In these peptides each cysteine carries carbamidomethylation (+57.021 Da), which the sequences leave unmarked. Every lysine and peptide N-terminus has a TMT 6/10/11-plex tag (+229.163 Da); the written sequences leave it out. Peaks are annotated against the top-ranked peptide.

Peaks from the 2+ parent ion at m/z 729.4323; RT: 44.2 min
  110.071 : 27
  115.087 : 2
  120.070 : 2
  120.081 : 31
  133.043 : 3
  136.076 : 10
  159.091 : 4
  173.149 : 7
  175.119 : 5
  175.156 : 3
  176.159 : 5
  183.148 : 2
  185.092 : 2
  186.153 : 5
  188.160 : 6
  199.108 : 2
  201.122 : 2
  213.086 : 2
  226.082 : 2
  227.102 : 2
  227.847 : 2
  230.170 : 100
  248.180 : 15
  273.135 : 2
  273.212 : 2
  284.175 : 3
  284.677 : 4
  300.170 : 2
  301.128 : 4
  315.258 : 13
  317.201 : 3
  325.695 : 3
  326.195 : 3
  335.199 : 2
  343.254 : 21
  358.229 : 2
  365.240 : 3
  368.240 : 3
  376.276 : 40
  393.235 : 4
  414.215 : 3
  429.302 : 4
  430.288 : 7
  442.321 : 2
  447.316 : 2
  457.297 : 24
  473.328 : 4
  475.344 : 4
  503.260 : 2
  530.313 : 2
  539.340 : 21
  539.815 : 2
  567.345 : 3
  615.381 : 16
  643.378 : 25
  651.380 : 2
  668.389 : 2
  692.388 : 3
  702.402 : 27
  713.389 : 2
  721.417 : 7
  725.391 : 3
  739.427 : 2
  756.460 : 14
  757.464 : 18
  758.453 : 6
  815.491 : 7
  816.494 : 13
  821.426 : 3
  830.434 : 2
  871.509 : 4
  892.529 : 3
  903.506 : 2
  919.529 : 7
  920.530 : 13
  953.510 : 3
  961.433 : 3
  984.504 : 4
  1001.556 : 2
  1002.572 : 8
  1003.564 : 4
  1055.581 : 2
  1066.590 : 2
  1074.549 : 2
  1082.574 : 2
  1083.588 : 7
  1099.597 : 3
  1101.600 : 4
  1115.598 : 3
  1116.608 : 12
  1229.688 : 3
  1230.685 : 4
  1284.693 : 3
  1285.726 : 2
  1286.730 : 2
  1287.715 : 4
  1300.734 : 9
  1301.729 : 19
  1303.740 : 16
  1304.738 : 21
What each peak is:
376.276  y1 +K
539.340  y2 +Y
702.402  y3 +Y
815.491  y4 +I
1001.556  y5 +W
1115.598  y6 +N
343.254  b1 +L
457.297  b2 +N
643.378  b3 +W
756.460  b4 +I
919.529  b5 +Y
739.427  b4-17
315.258  a1
429.302  a2
615.381  a3
414.215  internal NWI
136.076  Y immonium
159.091  W immonium
230.170  tag ion
Sequence: LNWIYYK
Conf.: 99%
Chemical formula: C67[13C]8H110N12[15N]2O15; Precursor mass error: +1.1 ppm; Explained intensity: 45%; Bond coverage: 6 of 6; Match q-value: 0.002; Protein match: Retinoschisin (RS1, O15537); Residues: 161-167; Order not fixed by the main ion series: none

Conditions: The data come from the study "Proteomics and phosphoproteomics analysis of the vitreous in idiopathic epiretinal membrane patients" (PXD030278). Material from Homo sapiens was analysed. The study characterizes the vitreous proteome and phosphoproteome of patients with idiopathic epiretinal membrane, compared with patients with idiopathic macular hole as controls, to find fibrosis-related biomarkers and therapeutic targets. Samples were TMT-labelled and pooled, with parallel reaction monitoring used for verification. The sample: material: vitreous humor. The digestion used trypsin. The instrument in this experiment was Orbitrap Exploris 480; ions were fragmented by HCD.